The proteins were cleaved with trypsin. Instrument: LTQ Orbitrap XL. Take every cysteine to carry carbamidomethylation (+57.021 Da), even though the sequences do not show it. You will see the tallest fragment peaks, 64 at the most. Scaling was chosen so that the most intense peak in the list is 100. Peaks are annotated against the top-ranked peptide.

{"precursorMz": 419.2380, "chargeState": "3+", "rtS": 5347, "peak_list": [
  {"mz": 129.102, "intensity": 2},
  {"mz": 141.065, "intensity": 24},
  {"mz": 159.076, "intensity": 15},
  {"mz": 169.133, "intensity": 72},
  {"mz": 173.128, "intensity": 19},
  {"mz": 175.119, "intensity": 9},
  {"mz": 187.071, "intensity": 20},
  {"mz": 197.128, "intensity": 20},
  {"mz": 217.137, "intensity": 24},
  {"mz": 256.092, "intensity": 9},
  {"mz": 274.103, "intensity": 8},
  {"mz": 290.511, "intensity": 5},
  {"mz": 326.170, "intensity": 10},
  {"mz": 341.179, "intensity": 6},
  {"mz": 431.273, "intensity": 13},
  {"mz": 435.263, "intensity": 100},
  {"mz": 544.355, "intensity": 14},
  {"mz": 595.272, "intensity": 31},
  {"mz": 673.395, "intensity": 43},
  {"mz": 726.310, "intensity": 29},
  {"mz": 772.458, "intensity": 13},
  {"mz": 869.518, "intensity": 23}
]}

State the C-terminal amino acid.
R, that is, arginine.

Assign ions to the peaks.
m/z 159.076: a2
m/z 169.133: int(PV-CO)
m/z 175.119: y1
m/z 187.071: b2
m/z 197.128: int(PV)
m/z 256.092: b3-H2O
m/z 274.103: b3
m/z 326.170: int(PVE)
m/z 431.273: y4
m/z 435.263: y8++
m/z 544.355: y5
m/z 673.395: y6
m/z 772.458: y7
m/z 869.518: y8

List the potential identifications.
ADSIPVEIAGKR
Probability: 0.99
Other candidates: none

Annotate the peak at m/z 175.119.
The signal at m/z 175.119 is annotated y1: the last residue (R), charge 1+.

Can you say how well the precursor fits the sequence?
A theoretical m/z of 419.2383 puts the error at -0.8 ppm.

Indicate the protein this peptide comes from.
Iron(III) iron ABC transporter, periplasmic iron-binding protein (fbpA, Q88CI5), residues 308 to 319.

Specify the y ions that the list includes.
y1, y4, y5, y6, y7 and y8.